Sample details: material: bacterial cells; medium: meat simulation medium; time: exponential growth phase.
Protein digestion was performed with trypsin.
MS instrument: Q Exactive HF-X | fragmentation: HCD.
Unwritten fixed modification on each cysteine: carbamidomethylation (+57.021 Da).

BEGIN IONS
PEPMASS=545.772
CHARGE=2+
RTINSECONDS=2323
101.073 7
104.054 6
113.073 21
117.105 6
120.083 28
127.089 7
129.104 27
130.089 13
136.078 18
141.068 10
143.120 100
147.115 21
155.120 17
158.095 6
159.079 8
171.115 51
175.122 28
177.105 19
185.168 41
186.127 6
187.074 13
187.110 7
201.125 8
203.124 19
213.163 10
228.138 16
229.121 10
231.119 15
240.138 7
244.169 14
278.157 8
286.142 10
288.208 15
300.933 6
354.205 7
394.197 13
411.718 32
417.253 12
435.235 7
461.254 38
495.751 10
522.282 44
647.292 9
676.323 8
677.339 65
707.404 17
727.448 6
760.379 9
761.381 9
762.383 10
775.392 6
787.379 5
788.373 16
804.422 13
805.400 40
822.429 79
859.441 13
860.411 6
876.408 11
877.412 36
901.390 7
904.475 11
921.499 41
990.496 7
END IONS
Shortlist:
1. ADVQMELER (99%)
Modified residues: none | Elemental formula: C44H75N13O17S | Theoretical neutral mass: 1089.5125 Da | Share of listed intensity explained: 20% | Backbone bonds with an ion: 6 of 8 | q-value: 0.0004 | Measured neutral mass: 1089.529 Da | Order taken from the database: A1-D2, M5-E6
Peak labels: y1+ (175.122), y3+ (417.253), y5+ (677.339), y6+ (805.400), y7+ (904.475), b2+ (187.074), b3+ (286.142), b7+ (787.379), y1-NH3+ (158.095), y6-NH3+ (788.373), y6-H2O++ (394.197), a2+ (159.079), Q immonium (101.073), M immonium (104.054)